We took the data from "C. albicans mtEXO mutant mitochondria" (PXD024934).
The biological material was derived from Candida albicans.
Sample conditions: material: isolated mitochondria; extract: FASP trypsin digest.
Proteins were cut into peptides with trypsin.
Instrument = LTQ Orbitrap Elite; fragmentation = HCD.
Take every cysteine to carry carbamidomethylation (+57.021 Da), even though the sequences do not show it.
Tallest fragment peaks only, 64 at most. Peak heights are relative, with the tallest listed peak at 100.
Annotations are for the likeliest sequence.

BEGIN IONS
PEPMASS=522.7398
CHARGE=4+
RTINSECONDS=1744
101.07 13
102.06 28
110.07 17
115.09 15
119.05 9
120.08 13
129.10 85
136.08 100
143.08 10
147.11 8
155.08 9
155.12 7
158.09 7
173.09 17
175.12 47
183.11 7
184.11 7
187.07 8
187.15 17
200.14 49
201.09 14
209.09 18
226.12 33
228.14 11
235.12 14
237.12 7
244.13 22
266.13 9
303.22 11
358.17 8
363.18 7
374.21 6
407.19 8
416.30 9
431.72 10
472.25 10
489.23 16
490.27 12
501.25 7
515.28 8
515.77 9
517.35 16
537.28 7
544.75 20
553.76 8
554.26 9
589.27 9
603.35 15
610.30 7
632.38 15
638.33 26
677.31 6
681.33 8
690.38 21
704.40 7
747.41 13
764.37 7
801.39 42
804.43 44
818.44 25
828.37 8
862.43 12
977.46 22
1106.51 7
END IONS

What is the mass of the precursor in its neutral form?
Evaluating 4 × (m/z − 1.00728) gives 2086.930 Da.

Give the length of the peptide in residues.
Number of residues: 18.

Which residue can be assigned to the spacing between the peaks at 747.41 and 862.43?
Spacing 115.02 -> aspartate (D), residue mass 115.03.

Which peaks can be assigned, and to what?
y1 175.12
y2 303.22
y3 416.30
y4 517.35
y5 632.38
y6 747.41
y6^2 374.21
y7 862.43
y7^2 431.72
y8 977.46
y8^2 489.23
y9 1106.51
y9^2 553.76
y10^2 589.27
y1-NH3 158.09
y3-NH3^2 200.14
y9-H2O^2 544.75
internal-PHQ 363.18
internal-PHQQGE 677.31
imm(Q) 101.07
imm(E) 102.06
imm(H) 110.07
imm(Y) 136.08
y9^2 13C 554.26

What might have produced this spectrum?
1. YPHQQGEAAEDDDDTLKR [99%]

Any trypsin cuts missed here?
n = 1; after K17.

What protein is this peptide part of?
Dolichyl-phosphate-mannose--protein mannosyltransferase 2 (PMT2, Q5ADM9), residues 30 to 47.